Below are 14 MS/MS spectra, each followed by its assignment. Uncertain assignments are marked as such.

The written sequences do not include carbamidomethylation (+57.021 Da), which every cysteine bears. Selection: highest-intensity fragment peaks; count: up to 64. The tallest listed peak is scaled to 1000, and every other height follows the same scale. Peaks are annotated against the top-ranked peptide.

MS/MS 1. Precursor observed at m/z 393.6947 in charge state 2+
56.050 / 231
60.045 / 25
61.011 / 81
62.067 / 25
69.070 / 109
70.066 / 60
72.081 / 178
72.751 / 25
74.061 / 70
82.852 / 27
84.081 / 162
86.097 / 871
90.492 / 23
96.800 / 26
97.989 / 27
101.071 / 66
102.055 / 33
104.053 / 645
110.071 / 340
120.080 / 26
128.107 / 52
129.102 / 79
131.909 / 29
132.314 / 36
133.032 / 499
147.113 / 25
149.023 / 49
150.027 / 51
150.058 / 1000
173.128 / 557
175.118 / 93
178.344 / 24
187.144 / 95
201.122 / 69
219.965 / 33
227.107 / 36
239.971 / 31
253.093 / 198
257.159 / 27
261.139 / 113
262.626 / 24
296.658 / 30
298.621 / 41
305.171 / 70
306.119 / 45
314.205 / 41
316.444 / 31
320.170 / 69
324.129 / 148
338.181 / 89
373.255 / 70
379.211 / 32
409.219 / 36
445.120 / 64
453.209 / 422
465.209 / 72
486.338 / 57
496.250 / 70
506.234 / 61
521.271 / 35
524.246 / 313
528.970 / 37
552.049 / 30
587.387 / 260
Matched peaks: y1 (150.058); b2 (201.122); b3 (338.181); b4 (453.209); b4^2+ (227.107); b5 (524.246); b5^2+ (262.626); b3-18 (320.170); b5-18 (506.234); a1 (60.045); a2 (173.128); a5 (496.250); int(HD) (253.093); int(HDA) (324.129); imm(L/I) (86.097); imm(M) (104.053); imm(H) (110.071)
Likeliest peptide: SLHDAIM (prob. 90%)
Molecular formula: C33H55N9O11S

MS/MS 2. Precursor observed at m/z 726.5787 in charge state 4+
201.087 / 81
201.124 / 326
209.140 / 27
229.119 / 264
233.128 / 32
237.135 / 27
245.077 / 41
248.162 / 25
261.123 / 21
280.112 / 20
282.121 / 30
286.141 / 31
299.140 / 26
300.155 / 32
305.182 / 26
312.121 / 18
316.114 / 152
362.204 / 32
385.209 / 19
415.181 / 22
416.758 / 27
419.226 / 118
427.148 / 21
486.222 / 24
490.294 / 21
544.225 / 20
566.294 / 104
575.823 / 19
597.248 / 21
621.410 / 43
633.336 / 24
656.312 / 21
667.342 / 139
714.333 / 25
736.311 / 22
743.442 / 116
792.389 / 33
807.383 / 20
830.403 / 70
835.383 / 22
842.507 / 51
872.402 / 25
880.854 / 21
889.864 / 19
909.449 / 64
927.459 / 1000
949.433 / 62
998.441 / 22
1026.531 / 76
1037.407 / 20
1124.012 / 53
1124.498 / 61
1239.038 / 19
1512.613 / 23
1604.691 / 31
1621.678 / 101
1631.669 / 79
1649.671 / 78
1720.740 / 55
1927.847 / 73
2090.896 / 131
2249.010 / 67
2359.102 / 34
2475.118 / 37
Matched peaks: no ion series assigned
Likeliest peptide: no confident match

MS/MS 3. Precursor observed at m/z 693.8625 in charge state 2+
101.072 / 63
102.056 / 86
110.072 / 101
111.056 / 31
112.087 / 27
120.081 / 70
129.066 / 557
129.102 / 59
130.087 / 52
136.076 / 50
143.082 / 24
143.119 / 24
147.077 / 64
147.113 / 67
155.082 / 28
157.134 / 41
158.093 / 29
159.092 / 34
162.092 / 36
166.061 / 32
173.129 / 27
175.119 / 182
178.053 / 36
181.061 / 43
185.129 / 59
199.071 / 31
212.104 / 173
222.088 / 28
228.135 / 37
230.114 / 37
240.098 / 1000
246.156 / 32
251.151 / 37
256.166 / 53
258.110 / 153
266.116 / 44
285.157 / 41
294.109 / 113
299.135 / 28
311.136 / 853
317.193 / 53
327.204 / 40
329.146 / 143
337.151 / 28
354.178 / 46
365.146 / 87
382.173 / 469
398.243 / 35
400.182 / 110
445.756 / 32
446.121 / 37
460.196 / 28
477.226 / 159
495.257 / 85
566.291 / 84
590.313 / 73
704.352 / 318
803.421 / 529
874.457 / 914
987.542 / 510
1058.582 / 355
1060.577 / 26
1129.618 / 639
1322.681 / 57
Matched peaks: y1 (175.119); y2 (246.156); y3 (317.193); y4 (477.226); y5 (590.313); y6 (704.352); y7 (803.421); y8 (874.457); y9 (987.542); y10 (1058.582); y11 (1129.618); b2 (258.110); b3 (329.146); b4 (400.182); y1-17 (158.093); y4-17 (460.196); b2-18 (240.098); b3-18 (311.136); b4-18 (382.173); b5-18 (495.257); b6-18 (566.291); a1 (102.056); a2 (230.114); int(AA) (143.082); int(AL-28) (157.134); int(AL) (185.129); int(NI) (228.135); int(AAL) (256.166); int(AVN) (285.157); int(VNI) (327.204); int(LAVN) (398.243); imm(Q) (101.072); imm(R-17) (112.087)
Likeliest peptide: [Acetyl]-SQAALAVNICAAR (prob. 60%); something unlisted (prob. 40%)

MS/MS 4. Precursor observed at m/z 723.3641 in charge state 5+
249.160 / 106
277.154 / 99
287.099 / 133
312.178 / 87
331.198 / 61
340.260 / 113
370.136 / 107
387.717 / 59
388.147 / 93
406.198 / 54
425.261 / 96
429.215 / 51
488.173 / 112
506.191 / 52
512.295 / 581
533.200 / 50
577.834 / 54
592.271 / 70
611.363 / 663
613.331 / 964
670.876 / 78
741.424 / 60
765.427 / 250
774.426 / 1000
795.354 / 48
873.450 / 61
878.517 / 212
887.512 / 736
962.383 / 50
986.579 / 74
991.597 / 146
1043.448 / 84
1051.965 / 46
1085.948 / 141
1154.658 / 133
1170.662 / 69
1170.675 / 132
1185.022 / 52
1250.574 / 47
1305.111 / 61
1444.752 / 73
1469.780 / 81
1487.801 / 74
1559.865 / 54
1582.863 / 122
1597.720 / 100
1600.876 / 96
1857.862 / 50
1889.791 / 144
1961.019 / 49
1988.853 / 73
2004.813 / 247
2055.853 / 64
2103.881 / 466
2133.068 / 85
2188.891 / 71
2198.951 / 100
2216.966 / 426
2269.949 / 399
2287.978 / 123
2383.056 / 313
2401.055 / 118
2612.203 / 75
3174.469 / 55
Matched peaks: y2 (312.178); y3 (425.261); y4 (512.295); y5 (611.363); y6 (774.426); y6^2+ (387.717); y7 (887.512); y8 (986.579); y10 (1170.662); y27 (3174.469); b3 (340.260); b23-18^2+ (1305.111)
Likeliest peptide: ILIVDWDVHHGN[Deamidated]GTQHIFEDDPSVLYVSLHR (prob. 85%); something unlisted (prob. 15%)
Molecular formula: C164H242N44O49

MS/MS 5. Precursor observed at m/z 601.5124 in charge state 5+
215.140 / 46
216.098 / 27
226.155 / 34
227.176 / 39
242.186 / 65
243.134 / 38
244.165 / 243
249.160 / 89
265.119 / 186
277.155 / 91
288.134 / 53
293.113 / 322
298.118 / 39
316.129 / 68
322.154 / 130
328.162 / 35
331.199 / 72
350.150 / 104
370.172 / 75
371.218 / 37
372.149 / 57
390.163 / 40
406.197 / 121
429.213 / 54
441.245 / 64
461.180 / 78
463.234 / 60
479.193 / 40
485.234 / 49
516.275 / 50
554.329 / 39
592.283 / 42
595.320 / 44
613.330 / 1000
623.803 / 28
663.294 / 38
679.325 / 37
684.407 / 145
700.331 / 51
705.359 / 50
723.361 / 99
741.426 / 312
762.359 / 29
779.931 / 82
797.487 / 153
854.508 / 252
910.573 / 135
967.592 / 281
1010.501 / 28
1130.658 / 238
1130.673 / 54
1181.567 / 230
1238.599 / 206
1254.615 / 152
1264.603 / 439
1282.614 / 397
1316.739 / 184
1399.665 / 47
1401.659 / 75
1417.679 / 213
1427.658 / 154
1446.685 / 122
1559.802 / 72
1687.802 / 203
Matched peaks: y2 (244.165); y3 (331.199); y5 (516.275); y6 (613.330); y7 (741.426); y7^2+ (371.218); b4 (390.163); b12 (1264.603); b13 (1427.658); y2-18 (226.155); y4-18 (441.245); y6-18 (595.320); b4-18 (372.149); b5-18 (485.234); int(PGQS) (370.172); int(YLE) (406.197); int(LEW) (429.213); int(EWY-18) (461.180); int(WYL) (463.234); int(EWY) (479.193)
Likeliest peptide: SSQSIVYINGNTYLEWYLQKPGQSPK isolated at M+3 (prob. 80%); SSQSIVYIN[Deamidated]GNTYLEWYLQKPGQSPK isolated at M+2 (prob. 5%); something unlisted (prob. 15%)

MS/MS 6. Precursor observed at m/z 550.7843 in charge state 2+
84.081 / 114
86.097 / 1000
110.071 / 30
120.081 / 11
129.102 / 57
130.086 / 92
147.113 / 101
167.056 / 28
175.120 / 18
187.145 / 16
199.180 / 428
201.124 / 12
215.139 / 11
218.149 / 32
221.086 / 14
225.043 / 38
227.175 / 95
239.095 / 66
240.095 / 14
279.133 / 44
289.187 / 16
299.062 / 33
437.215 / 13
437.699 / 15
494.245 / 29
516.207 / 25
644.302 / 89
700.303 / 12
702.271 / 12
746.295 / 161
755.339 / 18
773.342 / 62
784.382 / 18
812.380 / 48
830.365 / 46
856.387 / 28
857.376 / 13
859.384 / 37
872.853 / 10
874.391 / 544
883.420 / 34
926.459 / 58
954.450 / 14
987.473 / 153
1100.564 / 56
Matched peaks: y1 (147.113); y2 (218.149); y3 (289.187); y6 (644.302); y7 (773.342); y8 (874.391); y8^2+ (437.699); y9 (987.473); y9^2+ (494.245); b2 (227.175); b7 (812.380); b8 (883.420); b9 (954.450); y1-18 (129.102); y1-17 (130.086); y2-17 (201.124); y7-18 (755.339); y8-18 (856.387); a2 (199.180); a7 (784.382); a9 (926.459); precursor (1100.564); int(IT-28) (187.145); int(IT) (215.139); imm(K-17) (84.081); imm(L/I) (86.097); imm(F) (120.081)
Likeliest peptide: IITEGFEAAK with a sodium ion in place of a proton (+21.982 Da) (unlocalised) (prob. 90%)

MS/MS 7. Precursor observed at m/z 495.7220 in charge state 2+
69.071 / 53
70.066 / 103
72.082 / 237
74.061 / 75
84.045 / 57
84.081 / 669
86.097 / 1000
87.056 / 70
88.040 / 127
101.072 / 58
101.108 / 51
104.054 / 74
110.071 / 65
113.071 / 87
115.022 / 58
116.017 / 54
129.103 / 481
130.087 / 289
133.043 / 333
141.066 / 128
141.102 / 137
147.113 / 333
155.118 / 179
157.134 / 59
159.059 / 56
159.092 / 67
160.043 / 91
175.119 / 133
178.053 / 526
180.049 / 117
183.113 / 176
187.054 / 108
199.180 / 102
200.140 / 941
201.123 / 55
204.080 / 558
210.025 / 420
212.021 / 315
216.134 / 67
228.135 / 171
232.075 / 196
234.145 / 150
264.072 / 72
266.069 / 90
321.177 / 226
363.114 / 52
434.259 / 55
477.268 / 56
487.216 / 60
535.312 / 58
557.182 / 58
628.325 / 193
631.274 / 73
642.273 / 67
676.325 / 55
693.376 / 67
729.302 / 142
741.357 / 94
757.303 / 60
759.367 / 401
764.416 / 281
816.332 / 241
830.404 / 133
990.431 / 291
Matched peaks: y1 (147.113); y2 (234.145); b1 (155.118); b5 (642.273); b6 (757.303); y1-18 (129.103); y1-17 (130.087); y2-18 (216.134); a6 (729.302); imm(E-18) (84.045); imm(K-17) (84.081); imm(N) (87.056); imm(D) (88.040); imm(K) (101.108)
Likeliest peptide: [Delta:H(2)C(2)]-KDEENDSK (prob. 25%); something unlisted (prob. 75%)

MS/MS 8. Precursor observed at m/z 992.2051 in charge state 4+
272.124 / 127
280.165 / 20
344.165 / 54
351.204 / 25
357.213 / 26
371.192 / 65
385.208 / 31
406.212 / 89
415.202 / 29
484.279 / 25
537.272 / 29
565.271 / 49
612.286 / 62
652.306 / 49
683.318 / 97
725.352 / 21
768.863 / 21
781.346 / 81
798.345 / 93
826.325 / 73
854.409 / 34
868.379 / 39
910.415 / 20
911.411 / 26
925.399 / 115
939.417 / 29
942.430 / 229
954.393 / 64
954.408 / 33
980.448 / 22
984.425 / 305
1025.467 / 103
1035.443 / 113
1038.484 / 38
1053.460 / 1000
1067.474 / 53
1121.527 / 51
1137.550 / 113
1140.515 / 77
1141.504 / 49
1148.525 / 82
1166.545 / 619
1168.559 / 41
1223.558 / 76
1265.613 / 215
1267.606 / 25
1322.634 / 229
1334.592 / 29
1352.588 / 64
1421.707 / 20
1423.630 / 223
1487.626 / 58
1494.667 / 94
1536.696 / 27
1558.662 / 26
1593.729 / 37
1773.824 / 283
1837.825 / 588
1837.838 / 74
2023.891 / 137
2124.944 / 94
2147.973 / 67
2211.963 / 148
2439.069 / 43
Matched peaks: no ion series assigned
Likeliest peptide: unassigned

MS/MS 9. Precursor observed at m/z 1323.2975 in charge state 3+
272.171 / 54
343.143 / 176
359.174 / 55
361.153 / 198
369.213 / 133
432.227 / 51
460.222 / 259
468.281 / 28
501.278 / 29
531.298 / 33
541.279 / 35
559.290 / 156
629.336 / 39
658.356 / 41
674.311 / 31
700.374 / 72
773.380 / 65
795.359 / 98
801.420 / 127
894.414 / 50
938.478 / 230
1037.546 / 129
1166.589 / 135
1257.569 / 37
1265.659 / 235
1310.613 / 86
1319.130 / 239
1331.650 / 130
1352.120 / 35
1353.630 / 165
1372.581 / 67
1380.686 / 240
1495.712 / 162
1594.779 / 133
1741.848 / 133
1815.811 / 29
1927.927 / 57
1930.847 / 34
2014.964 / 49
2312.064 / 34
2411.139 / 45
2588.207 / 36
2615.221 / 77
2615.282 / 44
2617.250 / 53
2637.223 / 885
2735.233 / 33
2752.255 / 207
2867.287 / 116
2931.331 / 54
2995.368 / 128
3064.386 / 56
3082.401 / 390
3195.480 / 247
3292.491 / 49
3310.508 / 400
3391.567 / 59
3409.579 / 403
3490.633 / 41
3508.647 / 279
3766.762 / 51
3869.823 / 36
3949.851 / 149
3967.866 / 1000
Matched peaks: no ion series assigned
Likeliest peptide: no peptide assigned

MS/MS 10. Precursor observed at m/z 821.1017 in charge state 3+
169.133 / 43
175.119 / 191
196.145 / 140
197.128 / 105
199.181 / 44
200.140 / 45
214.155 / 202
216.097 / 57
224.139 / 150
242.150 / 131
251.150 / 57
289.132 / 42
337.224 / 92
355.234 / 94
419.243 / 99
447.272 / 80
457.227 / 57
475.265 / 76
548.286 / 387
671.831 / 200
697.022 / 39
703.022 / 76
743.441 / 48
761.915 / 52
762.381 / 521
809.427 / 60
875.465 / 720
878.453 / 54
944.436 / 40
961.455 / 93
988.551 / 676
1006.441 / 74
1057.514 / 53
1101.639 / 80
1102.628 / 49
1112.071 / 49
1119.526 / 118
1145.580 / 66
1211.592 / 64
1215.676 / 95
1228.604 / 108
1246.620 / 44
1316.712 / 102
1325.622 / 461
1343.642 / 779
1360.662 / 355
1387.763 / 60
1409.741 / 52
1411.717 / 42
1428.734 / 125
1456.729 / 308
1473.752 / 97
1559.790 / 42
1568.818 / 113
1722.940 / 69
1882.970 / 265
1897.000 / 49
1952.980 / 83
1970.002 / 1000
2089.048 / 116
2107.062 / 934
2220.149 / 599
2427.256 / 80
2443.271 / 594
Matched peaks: no ion series assigned
Likeliest peptide: no confident match

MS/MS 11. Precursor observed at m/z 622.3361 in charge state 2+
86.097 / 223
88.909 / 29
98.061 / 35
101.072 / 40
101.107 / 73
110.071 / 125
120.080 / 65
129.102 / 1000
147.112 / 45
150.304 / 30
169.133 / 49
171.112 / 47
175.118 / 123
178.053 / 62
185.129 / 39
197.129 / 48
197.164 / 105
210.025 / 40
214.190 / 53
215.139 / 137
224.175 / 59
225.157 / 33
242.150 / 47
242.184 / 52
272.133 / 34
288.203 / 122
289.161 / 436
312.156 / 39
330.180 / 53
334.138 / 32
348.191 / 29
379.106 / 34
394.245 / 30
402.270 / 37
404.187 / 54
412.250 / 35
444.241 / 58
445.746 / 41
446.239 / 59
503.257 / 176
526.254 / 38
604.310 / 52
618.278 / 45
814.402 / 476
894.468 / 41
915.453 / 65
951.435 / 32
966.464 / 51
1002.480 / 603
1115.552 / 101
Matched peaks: y1 (175.118); y2 (289.161); y3 (404.187); y4 (503.257); y5 (618.278); y7 (814.402); y8 (915.453); y9 (1002.480); y10 (1115.552); b2 (242.184); y2-17 (272.133); b2-18 (224.175); b2-17 (225.157); b4-18 (412.250); a1 (101.107); a2 (214.190); int(PV-28) (169.133); int(PV) (197.129); int(PVD) (312.156); imm(L/I) (86.097)
Likeliest peptide: KISTPVDVN[Deamidated]NR (prob. 99%)
Molecular formula: C52H90N16O19

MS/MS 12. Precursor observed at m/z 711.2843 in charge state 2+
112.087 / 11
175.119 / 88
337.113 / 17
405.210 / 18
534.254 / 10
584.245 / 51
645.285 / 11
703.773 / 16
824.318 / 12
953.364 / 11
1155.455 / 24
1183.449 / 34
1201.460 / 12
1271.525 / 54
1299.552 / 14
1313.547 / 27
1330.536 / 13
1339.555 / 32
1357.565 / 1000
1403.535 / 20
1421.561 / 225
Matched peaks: y1 (175.119); y3 (405.210); y4 (534.254); b4 (337.113); y5-18 (645.285); b8-64 (824.318); b9-64 (953.364); b11-64 (1183.449); precursor (1421.561); imm(R-17) (112.087)
Likeliest peptide: GGAEQFM[Oxidation]EETER plus a sodium ion in place of a proton (+21.982 Da), site not determined (prob. 40%); something unlisted (prob. 60%)

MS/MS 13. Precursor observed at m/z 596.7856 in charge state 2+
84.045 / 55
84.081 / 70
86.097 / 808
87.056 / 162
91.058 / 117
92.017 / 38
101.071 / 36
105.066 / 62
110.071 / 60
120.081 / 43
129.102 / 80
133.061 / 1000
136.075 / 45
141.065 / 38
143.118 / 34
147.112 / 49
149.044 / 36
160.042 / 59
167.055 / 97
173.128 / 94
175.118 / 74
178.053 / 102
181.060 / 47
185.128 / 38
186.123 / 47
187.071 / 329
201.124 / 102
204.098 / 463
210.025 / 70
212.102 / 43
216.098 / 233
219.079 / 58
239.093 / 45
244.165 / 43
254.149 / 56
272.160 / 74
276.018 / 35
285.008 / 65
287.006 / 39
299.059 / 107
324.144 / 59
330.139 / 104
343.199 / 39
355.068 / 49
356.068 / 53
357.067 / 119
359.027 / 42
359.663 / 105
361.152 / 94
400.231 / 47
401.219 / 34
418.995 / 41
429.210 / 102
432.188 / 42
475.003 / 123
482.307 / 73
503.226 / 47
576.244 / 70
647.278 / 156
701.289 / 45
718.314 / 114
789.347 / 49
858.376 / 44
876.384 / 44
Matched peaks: y1 (133.061); y2 (204.098); b2 (216.098); b3 (330.139); b4 (429.210); b5 (576.244); b6 (647.278); b7 (718.314); b8 (789.347); b9 (876.384); y2-17 (187.071); b7-17 (701.289); b9-18 (858.376); int(SI-28) (173.128); int(IA) (185.128); int(SI) (201.124); int(M[Oxidation]A) (219.079); int(ASI-18) (254.149); int(ASI) (272.160); int(AASI) (343.199); int(NVM[Oxidation]) (361.152); int(NVM[Oxidation]A) (432.188); imm(Q-17) (84.045); imm(L/I) (86.097); imm(N) (87.056); imm(Q) (101.071)
Likeliest peptide: SQNVM[Oxidation]AAASIAN (prob. 99%)
Molecular formula: C47H81N15O19S

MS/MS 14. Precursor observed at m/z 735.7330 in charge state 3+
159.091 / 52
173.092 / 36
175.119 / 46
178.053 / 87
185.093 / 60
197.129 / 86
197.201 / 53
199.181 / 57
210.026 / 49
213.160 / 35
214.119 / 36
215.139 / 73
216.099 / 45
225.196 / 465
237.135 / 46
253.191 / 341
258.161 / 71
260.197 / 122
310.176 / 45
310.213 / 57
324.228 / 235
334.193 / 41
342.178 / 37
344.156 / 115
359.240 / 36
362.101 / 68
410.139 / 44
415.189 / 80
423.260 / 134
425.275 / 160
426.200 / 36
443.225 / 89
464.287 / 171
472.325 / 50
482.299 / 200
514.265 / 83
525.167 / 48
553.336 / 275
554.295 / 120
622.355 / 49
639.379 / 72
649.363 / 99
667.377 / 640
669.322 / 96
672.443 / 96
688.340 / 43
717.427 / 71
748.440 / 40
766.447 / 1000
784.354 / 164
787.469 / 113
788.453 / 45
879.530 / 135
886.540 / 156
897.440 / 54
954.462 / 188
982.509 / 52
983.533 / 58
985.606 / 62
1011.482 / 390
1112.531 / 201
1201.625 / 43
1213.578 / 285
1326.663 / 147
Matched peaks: y2 (260.197); y3 (423.260); y5 (669.322); y6 (784.354); y7 (897.440); y8 (954.462); y9 (1011.482); y10 (1112.531); y11 (1213.578); y12 (1326.663); b2 (253.191); b3 (324.228); b4 (425.275); b5 (482.299); b6 (553.336); b7 (667.377); b8 (766.447); b9 (879.530); b5-18 (464.287); b7-18 (649.363); b8-18 (748.440); a2 (225.196); a7 (639.379); int(AT) (173.092); int(LT-18) (197.129); int(VI) (213.160); int(NV) (214.119); int(LT) (215.139); int(TGG) (216.099); int(GANV) (342.178); int(TGAN) (344.156); int(DDM) (362.101); int(DMY) (410.139); int(DDMY) (525.167)
Likeliest peptide: [Delta:H(2)C(2)]-ILATGANVILTTGGIDDMYLK (prob. 90%)

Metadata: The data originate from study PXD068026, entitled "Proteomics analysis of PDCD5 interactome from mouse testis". Sample source (organism): Mus musculus. enzyme=trypsin. These spectra were measured on Q Exactive Plus. Peaks come from MaxQuant's processed lists, in which most multiply charged fragments are given as 1+.